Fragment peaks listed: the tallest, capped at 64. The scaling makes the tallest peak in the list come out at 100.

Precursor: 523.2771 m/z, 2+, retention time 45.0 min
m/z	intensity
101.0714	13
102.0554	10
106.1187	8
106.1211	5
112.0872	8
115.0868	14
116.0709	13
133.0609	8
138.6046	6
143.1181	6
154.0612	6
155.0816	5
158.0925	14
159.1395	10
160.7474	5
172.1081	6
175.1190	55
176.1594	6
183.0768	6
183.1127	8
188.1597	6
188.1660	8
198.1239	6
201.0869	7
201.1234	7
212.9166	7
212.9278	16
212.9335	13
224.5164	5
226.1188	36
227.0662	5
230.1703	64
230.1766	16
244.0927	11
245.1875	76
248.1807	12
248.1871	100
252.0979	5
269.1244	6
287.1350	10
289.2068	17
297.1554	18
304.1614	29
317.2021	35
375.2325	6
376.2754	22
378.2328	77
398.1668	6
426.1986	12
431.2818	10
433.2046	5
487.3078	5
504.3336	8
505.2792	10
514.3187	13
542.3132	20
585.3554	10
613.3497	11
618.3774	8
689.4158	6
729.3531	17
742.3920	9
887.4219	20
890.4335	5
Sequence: [+229.1629]-SPQAEER, probability 99%
Calculated monoisotopic mass: 1044.5403 Da | Backbone bonds with an ion: 5 of 6 | Protein: DnaJ protein homolog 1 (DnaJ-1, Q24133) | Protein positions: 38-44 | Observed mass: 1044.540 Da
Fragment ions:
101.0714,imm Q
102.0554,imm E
112.0872,imm R-NH3
158.0925,y1-NH3
175.1190,y1
230.1703,cleaved tag
287.1350,y2-NH3
289.2068,a1
297.1554,int PQA
304.1614,y2
317.2021,b1
426.1986,int PQAE
433.2046,y3
514.3187,a3
542.3132,b3
585.3554,a4
613.3497,b4
729.3531,y6
742.3920,b5

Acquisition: Species of origin: Drosophila melanogaster. Experimental condition: material: whole embryos; time: 3-5 h after egg laying (post-MZT); extract: iPOND streptavidin pull-down of EdU-labelled nascent chromatin; multiplexed conditions: EdU pulse and thymidine chase replicates. The peptides come from proteins digested with trypsin. Note that fragmentation was by HCD.